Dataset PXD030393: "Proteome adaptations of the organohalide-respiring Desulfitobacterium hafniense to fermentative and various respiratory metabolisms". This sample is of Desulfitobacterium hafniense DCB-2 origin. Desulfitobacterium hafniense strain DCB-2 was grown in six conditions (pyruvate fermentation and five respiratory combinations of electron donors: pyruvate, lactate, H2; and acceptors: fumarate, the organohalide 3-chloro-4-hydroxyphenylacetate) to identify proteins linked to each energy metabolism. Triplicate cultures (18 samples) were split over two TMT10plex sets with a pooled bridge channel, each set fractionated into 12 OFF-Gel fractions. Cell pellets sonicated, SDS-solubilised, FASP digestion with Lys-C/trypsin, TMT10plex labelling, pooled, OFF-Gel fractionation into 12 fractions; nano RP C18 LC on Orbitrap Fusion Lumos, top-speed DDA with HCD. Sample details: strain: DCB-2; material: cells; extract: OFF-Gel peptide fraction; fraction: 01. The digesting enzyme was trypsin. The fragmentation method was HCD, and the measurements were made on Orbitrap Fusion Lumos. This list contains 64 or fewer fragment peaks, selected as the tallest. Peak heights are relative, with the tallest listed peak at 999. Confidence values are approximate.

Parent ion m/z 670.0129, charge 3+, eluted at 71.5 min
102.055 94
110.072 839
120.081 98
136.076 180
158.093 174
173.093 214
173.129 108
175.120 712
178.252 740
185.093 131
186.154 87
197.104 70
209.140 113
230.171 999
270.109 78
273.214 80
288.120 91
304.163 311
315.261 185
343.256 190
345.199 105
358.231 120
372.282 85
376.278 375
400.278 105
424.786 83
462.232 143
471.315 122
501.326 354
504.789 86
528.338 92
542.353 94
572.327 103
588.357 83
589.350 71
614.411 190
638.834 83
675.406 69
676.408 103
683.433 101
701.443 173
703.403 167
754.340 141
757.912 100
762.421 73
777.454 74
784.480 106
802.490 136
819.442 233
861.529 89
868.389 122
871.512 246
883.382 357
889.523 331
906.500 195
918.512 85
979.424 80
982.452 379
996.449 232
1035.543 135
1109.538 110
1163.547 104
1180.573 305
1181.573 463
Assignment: [+229.1629]-GITISTSHVEYETAN[+0.9840]R
Estimated confidence: high, 95%
Modified residues: a TMT 6/10/11-plex tag on the N-terminus and deamidation on N15; Precursor mass error: +2.8 ppm; Bond coverage: 11 of 15; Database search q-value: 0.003; Protein's organism: Desulfitobacterium hafniense; Measured neutral mass: 2007.017 Da
Ions assigned: intact tag 230.171; immonium H 110.072; y1 175.120; y8 982.452; y7 883.382; b3 501.326; b7 889.523; b7-18 871.512; b4 614.411; immonium Y 136.076; y1-17 158.093; b5 701.443; y4 462.232; y6 754.340; b6 802.490; b6-18 784.480; b2 400.278; b5-18 683.433; immonium E 102.055; internal-TAN[+0.9840] 288.120; a7 861.529; b8-18^2 504.789; a2 372.282; internal-TAN[+0.9840]-18 270.109